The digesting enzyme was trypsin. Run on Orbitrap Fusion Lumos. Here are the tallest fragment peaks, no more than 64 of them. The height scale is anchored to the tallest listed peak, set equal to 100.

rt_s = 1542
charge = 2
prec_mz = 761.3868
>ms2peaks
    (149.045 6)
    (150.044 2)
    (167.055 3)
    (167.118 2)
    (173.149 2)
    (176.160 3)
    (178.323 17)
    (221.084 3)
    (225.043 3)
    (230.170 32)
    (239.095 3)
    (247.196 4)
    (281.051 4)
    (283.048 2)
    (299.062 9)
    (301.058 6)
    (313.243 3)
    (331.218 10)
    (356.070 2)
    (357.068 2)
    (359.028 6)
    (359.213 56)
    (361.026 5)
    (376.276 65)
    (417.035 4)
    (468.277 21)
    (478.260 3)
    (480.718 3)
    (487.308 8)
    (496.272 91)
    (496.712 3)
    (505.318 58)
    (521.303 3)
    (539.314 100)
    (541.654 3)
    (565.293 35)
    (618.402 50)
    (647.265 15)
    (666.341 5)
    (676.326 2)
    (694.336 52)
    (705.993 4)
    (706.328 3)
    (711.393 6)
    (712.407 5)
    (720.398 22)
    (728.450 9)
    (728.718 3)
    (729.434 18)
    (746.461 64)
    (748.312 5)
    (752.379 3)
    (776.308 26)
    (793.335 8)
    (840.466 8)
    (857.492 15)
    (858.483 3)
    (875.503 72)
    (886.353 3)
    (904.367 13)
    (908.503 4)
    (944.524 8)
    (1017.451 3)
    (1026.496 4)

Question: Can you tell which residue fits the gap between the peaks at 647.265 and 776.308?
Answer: The difference is 129.043, which corresponds to glutamate (E), residue mass 129.043.

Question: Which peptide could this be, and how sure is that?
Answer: [TMT6plex]-EHC[Trioxidation]EQLEK[TMT6plex] [very likely, 90%]

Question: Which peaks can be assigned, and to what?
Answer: {"376.276": "y1", "505.318": "y2", "618.402": "y3", "746.461": "y4", "875.503": "y5", "1026.496": "y6", "359.213": "b1", "496.272": "b2", "647.265": "b3", "776.308": "b4", "904.367": "b5", "1017.451": "b6", "487.308": "y2-18", "728.450": "y4-18", "729.434": "y4-17", "857.492": "y5-18", "858.483": "y5-17", "478.260": "b2-18", "886.353": "b5-18", "331.218": "a1", "468.277": "a2", "748.312": "a4", "752.379": "p-18^2", "230.170": "cleaved tag"}

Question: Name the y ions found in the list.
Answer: y1, y2, y3, y4, y5 and y6.

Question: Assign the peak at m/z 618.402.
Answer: Peak at m/z 618.402, assigned y3: the last 3 residues (LEK), charge 1+.

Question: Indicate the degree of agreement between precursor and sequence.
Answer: Against the calculated m/z of 761.3846, the error is +2.9 ppm.

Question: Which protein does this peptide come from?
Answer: Cytochrome b-c1 complex subunit 6, mitochondrial (Uqcrh, P99028), residues 33 to 40.